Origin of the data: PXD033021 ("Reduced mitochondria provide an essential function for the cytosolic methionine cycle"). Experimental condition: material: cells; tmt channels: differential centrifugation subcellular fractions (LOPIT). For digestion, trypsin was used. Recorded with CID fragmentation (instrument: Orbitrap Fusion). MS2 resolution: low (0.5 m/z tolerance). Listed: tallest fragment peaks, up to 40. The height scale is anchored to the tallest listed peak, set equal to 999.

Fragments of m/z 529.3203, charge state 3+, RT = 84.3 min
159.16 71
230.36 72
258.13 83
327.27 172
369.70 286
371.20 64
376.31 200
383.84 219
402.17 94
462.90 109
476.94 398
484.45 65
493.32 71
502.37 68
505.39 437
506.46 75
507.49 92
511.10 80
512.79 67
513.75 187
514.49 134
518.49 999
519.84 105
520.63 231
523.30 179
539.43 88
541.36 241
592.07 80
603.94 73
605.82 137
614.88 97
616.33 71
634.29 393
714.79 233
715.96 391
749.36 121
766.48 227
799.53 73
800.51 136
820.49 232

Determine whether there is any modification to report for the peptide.
Yes. Modification entry: a TMT 6/10/11-plex tag on the N-terminus and a TMT 6/10/11-plex tag on K9.

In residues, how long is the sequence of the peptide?
9 residues in total.

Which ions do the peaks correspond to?
immonium W at 159.16 | b4++ at 327.27 | y1 at 376.31 | b5++ at 383.84 | b6++ at 476.94 | y2 at 505.39 | y2 M+1 at 506.46 | p-H2O+++ at 523.30 | b3-NH3 at 539.43 | b7++ at 541.36 | y8-H2O++ at 592.07 | b8++ at 605.82 | y3-H2O at 616.33 | y3 at 634.29 | b5 at 766.48 | y4 at 820.49

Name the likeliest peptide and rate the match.
[TMT6plex]-RGLPIWEEK[TMT6plex] - 99%

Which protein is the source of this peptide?
Cobalamin synthesis protein P47K (PAPYR_6463, A0ABQ8UME8), residues 619 to 627.